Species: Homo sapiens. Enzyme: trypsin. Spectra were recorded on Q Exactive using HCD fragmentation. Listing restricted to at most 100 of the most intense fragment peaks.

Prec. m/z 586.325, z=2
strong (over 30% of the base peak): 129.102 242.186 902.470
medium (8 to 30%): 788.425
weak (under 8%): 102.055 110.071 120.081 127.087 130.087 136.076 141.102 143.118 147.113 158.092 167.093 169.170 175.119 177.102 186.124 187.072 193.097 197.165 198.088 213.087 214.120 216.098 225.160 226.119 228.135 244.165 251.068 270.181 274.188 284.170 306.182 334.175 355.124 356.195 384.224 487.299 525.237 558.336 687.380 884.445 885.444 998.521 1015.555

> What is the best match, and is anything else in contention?
(+57.02)-VLNTEANVVR, fairly high, 85%

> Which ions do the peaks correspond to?
* 102.055 = immonium E
* 129.102 = a1
* 158.092 = y1-NH3
* 175.119 = y1
* 186.124 = internal-NV-CO
* 198.088 = internal-NT-H2O
* 214.120 = internal-NV
* 216.098 = internal-NT
* 228.135 = internal-LN
* 242.186 = a2
* 270.181 = b2
* 274.188 = y2
* 384.224 = b3
* 487.299 = y4
* 558.336 = y5
* 687.380 = y6
* 788.425 = y7
* 885.444 = y8-NH3
* 902.470 = y8
* 998.521 = y9-NH3
* 1015.555 = y9

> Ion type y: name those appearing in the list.
y1, y2, y4, y5, y6, y7, y8 and y9.

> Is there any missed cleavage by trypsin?
No site was missed.

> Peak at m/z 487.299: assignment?
The signal at m/z 487.299 is annotated y4: the last 4 residues (NVVR), charge 1+.

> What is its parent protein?
Sulfhydryl oxidase 1 (QSOX1, O00391), residues 218 to 227.